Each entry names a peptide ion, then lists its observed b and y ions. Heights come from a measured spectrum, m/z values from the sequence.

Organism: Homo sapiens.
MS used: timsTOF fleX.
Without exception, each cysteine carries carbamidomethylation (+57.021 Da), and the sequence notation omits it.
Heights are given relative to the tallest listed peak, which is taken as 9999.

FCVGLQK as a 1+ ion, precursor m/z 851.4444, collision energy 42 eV
BEGIN PEAKS
275.171|2802 = y2;
308.106|3625 = b2;
388.255|1758 = y3;
407.175|8241 = b3;
445.277|9447 = y4;
464.196|2583 = b4;
544.345|9999 = y5;
577.280|2527 = b5;
704.376|3352 = y6;
705.339|3242 = b6
END PEAKS

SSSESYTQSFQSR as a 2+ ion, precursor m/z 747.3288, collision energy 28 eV
BEGIN PEAKS
262.151|9999 = y2;
390.210|4118 = y3;
391.146|5043 = b4;
478.178|1512 = b5;
537.278|5375 = y4;
624.310|8485 = y5;
641.241|4284 = b6;
742.289|1008 = b7;
752.369|4118 = y6;
853.416|5883 = y7;
870.348|6552 = b8;
957.380|2688 = b9;
1016.480|3864 = y8;
1103.512|5292 = y9;
1104.448|2016 = b10;
1232.554|3276 = y10;
1319.586|3276 = y11
END PEAKS

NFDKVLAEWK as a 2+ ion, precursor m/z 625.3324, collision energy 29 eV
BEGIN PEAKS
333.192|5283 = y2;
377.146|2956 = b3;
462.235|3332 = y3;
505.241|3459 = b4;
533.272|9999 = y4;
604.309|3584 = b5;
646.356|2264 = y5;
717.393|3835 = b6;
745.424|6039 = y6;
788.430|4277 = b7;
873.519|3523 = y7;
917.473|2013 = b8;
988.546|5283 = y8
END PEAKS

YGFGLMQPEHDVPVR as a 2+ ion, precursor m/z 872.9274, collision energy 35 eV
BEGIN PEAKS
371.240|7709 = y3;
470.309|9999 = y4;
538.266|1445 = b5;
585.336|8793 = y5;
669.307|7226 = b6;
797.365|6747 = b7;
948.490|5903 = y8;
1076.548|4938 = y9;
1207.589|7109 = y10;
1275.546|7592 = b11;
1374.615|2409 = b12
END PEAKS

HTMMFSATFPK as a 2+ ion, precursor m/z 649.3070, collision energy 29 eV
BEGIN PEAKS
239.114|7895 = b2;
244.166|7997 = y2;
492.282|5893 = y4;
501.195|7475 = b4;
563.319|6313 = y5;
648.263|4526 = b5;
650.351|9999 = y6;
797.419|2527 = y7;
907.380|7895 = b8;
928.460|7260 = y8;
1054.448|1684 = b9;
1059.500|8632 = y9;
1160.548|947 = y10
END PEAKS

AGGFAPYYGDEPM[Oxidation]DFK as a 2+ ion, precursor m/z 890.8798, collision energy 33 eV
BEGIN PEAKS
333.156|4353 = b4;
404.193|9999 = b5;
409.208|3679 = y3;
501.246|2798 = b6;
653.296|2280 = y5;
664.309|1036 = b7;
782.339|3679 = y6;
827.372|2486 = b8;
884.394|1606 = b9;
897.366|2228 = y7;
954.387|3366 = y8;
999.421|3315 = b10;
1117.451|3161 = y9;
1280.514|1554 = y10;
1377.567|518 = y11;
1448.604|1916 = y12
END PEAKS

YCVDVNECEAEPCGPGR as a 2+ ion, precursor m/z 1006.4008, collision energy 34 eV
BEGIN PEAKS
643.298|9999 = y6;
772.341|7958 = y7;
843.378|7348 = y8;
1132.451|1837 = y10;
1369.504|6733 = b11;
1375.536|5307 = y12
END PEAKS

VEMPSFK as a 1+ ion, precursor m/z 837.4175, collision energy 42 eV
BEGIN PEAKS
360.159|6835 = b3;
381.213|6469 = y3;
478.266|7353 = y4;
544.244|3896 = b5;
609.307|9999 = y5;
691.312|4411 = b6;
738.349|3969 = y6
END PEAKS

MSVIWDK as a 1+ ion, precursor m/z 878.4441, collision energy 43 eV
BEGIN PEAKS
318.148|4931 = b3;
431.232|1986 = b4;
448.219|8490 = y3;
561.303|9999 = y4;
617.312|6850 = b5;
660.372|3081 = y5;
732.339|3493 = b6;
747.404|3425 = y6
END PEAKS

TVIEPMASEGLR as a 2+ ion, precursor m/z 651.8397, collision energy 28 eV
BEGIN PEAKS
201.123|1662 = b2;
314.207|1135 = b3;
345.224|1477 = y3;
443.250|5039 = b4;
474.267|976 = y4;
540.303|2217 = b5;
561.299|2822 = y5;
632.336|1477 = y6;
671.343|1293 = b6;
742.380|2612 = b7;
763.377|3957 = y7;
829.412|1108 = b8;
860.429|9999 = y8;
958.455|2480 = b9;
989.472|4406 = y9;
1102.556|4538 = y10;
1201.625|1636 = y11
END PEAKS

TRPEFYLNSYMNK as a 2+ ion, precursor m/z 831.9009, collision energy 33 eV
BEGIN PEAKS
258.156|9999 = b2;
261.156|2673 = y2;
392.196|4419 = y3;
555.260|4419 = y4;
631.320|3371 = b5;
756.334|2093 = y6;
907.467|7441 = b7;
1021.510|6044 = b8;
1108.542|5346 = b9;
1271.605|4533 = b10;
1405.646|5117 = y11
END PEAKS

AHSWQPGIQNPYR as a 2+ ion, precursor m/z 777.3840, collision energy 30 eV
BEGIN PEAKS
209.103|9506 = b2;
482.215|7900 = b4;
549.278|5307 = y4;
610.273|4814 = b5;
677.337|9013 = y5;
790.421|1235 = y6;
944.495|9999 = y8;
1119.533|4196 = b10
END PEAKS